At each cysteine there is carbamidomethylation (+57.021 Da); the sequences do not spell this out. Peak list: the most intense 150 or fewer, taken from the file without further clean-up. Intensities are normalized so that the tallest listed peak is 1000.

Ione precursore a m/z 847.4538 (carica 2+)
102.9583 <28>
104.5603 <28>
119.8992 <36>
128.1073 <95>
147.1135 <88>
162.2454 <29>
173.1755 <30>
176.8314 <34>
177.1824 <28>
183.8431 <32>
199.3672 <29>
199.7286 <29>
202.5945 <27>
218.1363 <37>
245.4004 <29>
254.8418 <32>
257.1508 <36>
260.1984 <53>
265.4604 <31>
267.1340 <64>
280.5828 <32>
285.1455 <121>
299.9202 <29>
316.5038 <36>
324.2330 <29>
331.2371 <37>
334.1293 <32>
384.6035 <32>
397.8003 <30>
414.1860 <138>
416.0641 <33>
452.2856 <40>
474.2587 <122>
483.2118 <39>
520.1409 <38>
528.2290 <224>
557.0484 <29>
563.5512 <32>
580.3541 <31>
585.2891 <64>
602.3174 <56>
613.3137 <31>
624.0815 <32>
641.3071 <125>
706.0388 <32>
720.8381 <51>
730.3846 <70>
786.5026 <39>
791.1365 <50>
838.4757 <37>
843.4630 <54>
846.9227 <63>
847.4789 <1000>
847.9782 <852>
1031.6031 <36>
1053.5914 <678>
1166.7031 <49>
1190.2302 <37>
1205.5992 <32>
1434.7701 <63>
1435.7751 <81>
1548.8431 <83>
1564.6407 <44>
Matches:
#1 [+42.0106]-LEENLPILQQPTEK (0.99)
Monoisotopic mass: 1692.8934 Da
Bonds covered: 9 of 13
From protein: Perilipin-3 (PLIN3, O60664)
Protein positions: 103-116
Observed mass: 1692.893 Da
Peak annotations: 1053.59 y9, 528.23 b4, 414.19 b3, 641.31 b5, 474.26 y4, 285.15 b2, 128.11 a1, 147.11 y1, 730.38 y6, 585.29 y5-NH3, 267.13 b2-H2O, 602.32 y5, 843.46 y7, 1166.70 y10, 452.29 internal PILQ, 257.15 a2

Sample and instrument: The material is from Homo sapiens. Enzymatic digestion was performed using trypsin. Fragmented by HCD.